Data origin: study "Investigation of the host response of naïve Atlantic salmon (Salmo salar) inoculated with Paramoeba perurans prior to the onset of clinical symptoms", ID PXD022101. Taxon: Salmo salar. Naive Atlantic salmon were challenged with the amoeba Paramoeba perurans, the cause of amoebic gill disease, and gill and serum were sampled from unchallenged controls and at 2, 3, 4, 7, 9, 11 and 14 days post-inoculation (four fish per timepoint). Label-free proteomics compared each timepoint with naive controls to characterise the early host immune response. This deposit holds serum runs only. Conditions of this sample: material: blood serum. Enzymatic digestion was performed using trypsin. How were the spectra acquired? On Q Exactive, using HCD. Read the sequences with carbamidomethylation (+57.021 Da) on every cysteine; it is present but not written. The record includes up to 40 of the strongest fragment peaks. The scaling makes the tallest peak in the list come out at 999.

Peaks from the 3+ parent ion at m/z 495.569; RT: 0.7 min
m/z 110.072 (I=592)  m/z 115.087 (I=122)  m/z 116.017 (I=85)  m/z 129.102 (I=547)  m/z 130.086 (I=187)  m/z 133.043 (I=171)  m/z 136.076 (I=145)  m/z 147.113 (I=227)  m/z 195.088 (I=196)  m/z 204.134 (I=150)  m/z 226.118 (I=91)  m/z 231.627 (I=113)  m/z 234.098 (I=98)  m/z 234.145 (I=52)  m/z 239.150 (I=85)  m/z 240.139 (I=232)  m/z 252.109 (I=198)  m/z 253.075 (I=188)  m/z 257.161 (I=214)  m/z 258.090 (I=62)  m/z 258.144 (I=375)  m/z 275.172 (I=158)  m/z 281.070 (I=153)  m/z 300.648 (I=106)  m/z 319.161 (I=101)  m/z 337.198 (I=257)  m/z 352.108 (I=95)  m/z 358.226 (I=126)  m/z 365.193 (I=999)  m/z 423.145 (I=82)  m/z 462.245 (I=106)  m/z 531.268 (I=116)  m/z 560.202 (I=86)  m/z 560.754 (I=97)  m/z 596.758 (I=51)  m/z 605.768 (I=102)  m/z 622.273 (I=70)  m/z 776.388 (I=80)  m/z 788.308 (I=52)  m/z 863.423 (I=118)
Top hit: HGGLPCSGSNKDQK (very strong, 99%)
Molecular formula: C59H97N21O22S
Share of listed intensity explained: 71%
Organism: Salmo salar
Order not fixed by the main ion series: H1-G2, G8-D12
Explained peaks:
- 110.07: imm. H
- 129.10: y1-18
- 130.09: y1-17
- 133.04: imm. C(cam)
- 147.11: y1
- 195.09: b2
- 231.63: b5^2+
- 234.10: b3-18
- 252.11: b3
- 257.16: y2-18
- 258.09: int PC
- 258.14: y2-17
- 275.17: y2
- 337.20: a4
- 365.19: b4
- 462.25: b5
- 560.75: y10^2+
- 596.76: b12-18^2+
- 605.77: b12^2+
- 622.27: b6
- 776.39: y7
- 863.42: y8